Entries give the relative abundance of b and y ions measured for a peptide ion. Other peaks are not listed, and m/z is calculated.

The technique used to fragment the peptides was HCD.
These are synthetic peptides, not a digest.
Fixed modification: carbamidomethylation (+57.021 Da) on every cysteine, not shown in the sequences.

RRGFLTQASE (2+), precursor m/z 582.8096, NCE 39
148.06 | 62% = y(1)
235.09 | 83% = y(2)
306.13 | 5% = y(3)
313.21 | 7% = b(2)
315.70 | 8% = b(5)^2
366.22 | 31% = b(6)^2
430.25 | 100% = b(7)^2
434.19 | 3% = y(4)
465.77 | 28% = b(8)^2
509.28 | 21% = b(9)^2
517.30 | 6% = b(4)
630.38 | 5% = b(5)
731.43 | 8% = b(6)
859.49 | 7% = b(7)
930.53 | 3% = b(8)

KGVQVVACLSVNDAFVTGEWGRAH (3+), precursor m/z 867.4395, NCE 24
156.08 | 100% = y(1)
580.29 | 25% = y(10)^2
611.39 | 25% = b(6)
685.86 | 25% = b(13)^2
721.38 | 50% = b(14)^2
812.38 | 50% = y(7)
913.43 | 100% = y(8)
1012.50 | 50% = y(9)
1159.56 | 25% = y(10)

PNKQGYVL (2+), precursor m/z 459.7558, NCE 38
132.10 | 100% = y(1)
212.10 | 47% = b(2)
231.17 | 28% = y(2)
340.20 | 30% = b(3)
468.26 | 23% = b(4)
525.28 | 17% = b(5)
688.34 | 25% = b(6)
707.41 | 11% = y(6)
821.45 | 7% = y(7)

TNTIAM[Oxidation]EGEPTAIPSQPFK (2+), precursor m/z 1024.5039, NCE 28
216.10 | 4% = b(2)
317.15 | 11% = b(3)
391.23 | 21% = y(3)
430.23 | 4% = b(4)
501.27 | 5% = b(5)
606.32 | 2% = y(5)
648.30 | 3% = b(6)
703.38 | 100% = y(6)
777.34 | 4% = b(7)
809.89 | 2% = y(15)^2
816.46 | 8% = y(7)
887.50 | 4% = y(8)
963.41 | 14% = b(9)
1085.60 | 50% = y(10)
1214.64 | 4% = y(11)
1232.55 | 5% = b(12)
1271.66 | 13% = y(12)
1345.63 | 11% = b(13)
1400.71 | 7% = y(13)
1547.74 | 5% = y(14)
1618.78 | 6% = y(15)

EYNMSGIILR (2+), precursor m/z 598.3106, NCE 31
175.12 | 13% = y(1)
288.20 | 14% = y(2)
293.11 | 11% = b(2)
401.29 | 25% = y(3)
407.16 | 13% = b(3)
514.37 | 8% = y(4)
571.39 | 53% = y(5)
658.42 | 100% = y(6)
789.47 | 37% = y(7)
903.51 | 56% = y(8)
1066.57 | 1% = y(9)